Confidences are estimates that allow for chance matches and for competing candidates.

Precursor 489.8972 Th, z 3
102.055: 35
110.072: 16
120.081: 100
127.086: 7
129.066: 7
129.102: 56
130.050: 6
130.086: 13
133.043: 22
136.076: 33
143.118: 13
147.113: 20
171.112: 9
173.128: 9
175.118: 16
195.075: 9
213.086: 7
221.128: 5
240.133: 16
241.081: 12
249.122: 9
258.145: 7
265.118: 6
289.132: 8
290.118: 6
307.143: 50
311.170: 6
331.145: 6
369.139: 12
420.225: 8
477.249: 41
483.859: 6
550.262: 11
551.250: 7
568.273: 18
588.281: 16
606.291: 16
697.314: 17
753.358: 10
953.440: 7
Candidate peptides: {"EEQKAEFEGLC[+57.0215]K": "99%"}
Mods: carbamidomethylation on C11; Chemical formula: C62H98N16O23S; Calculated monoisotopic mass: 1466.6711 Da; Error: -0.9 ppm; Intensity explained: 74%; Bond coverage: 7 of 11; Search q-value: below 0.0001; Observed mass: 1466.670 Da; Residues whose order the peaks leave open: E1-K4, A5-E6
Marked peaks:
a_1 102.055
immonium F 120.081
y_1-H2O 129.102
y_1-NH3 130.086
immonium C(cam) 133.043
internal GL-CO 143.118
y_1 147.113
internal GL 171.112
b_2-H2O 241.081
b_4-H2O++ 249.122
y_2-H2O 289.132
y_2-NH3 290.118
y_2 307.143
internal GLC[+57.0215] 331.145
b_3-H2O 369.139
y_3 420.225
y_4 477.249
b_5-H2O 568.273
y_5-H2O 588.281
y_5 606.291
b_6-H2O 697.314
y_6 753.358
y_8 953.440

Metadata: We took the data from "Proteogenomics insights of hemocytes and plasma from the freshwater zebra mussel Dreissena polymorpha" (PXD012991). Species of origin: Dreissena polymorpha. enzyme=trypsin. Instrument = Q Exactive.